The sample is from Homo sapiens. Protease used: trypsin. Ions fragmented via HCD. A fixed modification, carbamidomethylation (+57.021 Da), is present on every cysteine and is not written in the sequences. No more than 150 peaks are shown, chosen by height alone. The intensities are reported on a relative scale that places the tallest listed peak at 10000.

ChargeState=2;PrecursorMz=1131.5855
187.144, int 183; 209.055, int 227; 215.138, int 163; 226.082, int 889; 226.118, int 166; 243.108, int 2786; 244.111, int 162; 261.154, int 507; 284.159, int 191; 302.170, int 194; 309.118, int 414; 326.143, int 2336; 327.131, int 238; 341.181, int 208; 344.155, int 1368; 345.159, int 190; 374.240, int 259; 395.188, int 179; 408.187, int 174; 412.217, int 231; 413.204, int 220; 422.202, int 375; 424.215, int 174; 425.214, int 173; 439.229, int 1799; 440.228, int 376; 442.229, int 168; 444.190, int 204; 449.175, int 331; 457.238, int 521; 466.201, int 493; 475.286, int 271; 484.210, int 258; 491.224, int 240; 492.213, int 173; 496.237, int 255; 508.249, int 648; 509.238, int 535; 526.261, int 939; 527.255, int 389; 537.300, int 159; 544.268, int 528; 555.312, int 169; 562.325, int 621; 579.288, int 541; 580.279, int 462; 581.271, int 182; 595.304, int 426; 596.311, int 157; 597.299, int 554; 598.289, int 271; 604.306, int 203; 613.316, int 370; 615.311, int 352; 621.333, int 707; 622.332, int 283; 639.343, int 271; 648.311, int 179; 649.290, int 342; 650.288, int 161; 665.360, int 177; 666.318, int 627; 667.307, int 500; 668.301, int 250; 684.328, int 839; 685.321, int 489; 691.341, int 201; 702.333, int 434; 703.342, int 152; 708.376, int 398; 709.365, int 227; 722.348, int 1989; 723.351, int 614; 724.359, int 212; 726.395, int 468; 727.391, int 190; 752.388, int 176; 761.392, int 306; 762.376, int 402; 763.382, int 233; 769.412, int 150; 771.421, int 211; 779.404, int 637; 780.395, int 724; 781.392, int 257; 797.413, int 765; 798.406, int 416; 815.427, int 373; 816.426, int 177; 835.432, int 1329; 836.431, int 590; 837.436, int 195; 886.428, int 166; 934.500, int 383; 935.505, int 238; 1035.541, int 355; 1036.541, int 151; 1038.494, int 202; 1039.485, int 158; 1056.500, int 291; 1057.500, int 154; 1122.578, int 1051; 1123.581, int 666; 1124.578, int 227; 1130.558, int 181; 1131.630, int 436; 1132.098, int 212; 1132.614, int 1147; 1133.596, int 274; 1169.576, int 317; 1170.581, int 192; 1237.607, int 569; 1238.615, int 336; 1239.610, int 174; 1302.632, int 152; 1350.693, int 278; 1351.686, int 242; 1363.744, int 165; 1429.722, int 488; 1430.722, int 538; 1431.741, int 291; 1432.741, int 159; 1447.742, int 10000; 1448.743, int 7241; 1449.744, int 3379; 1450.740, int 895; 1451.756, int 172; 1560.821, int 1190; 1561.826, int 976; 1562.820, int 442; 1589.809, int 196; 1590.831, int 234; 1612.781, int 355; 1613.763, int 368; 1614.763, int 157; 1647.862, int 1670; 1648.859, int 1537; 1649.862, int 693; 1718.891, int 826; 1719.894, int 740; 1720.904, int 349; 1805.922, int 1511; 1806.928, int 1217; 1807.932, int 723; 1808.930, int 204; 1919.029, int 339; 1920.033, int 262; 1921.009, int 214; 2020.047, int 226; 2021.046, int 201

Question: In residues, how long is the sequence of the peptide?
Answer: Peptide length = 21 residues.

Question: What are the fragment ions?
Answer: 261.154 y2 +NK | 374.240 y3 +I | 475.286 y4 +T | 562.325 y5 +S | 722.348 y6 +C | 835.432 y7 +I | 934.500 y8 +V | 1035.541 y9 +T | 1122.578 y10 +S | 1237.607 y11 +D | 1350.693 y12 +L | 1447.742 y13 +P | 1560.821 y14 +L | 1647.862 y15 +S | 1718.891 y16 +A | 1805.922 y17 +S | 1919.029 y18 +L | 2020.047 y19 +T | 243.108 b2 +NQ | 344.155 b3 +T | 457.238 b4 +L | 544.268 b5 +S | 615.311 b6 +A | 702.333 b7 +S | 815.427 b8 +L | 1429.722 y13-18 | 1430.722 y13-17 | 226.082 b2-17 | 326.143 b3-18 | 327.131 b3-17 | 439.229 b4-18 | 526.261 b5-18 | 597.299 b6-18 | 598.289 b6-17 | 684.328 b7-18 | 685.321 b7-17 | 797.413 b8-18 | 798.406 b8-17 | 187.144 internal TL-28 | 215.138 internal TL | 284.159 internal TLS-18 | 302.170 internal TLS | 413.204 internal PLDS | 613.316 internal PLDSTV | 244.111 b2 iso1 | 345.159 b3 iso1 | 703.342 b7 iso1 | 723.351 y6 iso1 | 724.359 y6 iso2 | 816.426 b8 iso1 | 836.431 y7 iso1 | 837.436 y7 iso2 | 935.505 y8 iso1 | 1036.541 y9 iso1 | 1123.581 y10 iso1 | 1124.578 y10 iso2 | 1238.615 y11 iso1 | 1239.610 y11 iso2 | 1351.686 y12 iso1 | 1448.743 y13 iso1 | 1449.744 y13 iso2 | 1450.740 y13 iso3 | 1561.826 y14 iso1 | 1562.820 y14 iso2 | 1648.859 y15 iso1 | 1649.862 y15 iso2 | 1719.894 y16 iso1 | 1720.904 y16 iso2 | 1806.928 y17 iso1 | 1807.932 y17 iso2 | 1808.930 y17 iso3 | 1920.033 y18 iso1 | 2021.046 y19 iso1

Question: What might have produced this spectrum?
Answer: NQTLSASLPLDSTVICSTINK
Confidence in the match: 99%

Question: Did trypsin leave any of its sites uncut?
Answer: None.

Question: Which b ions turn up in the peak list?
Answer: b2, b3, b4, b5, b6, b7 and b8.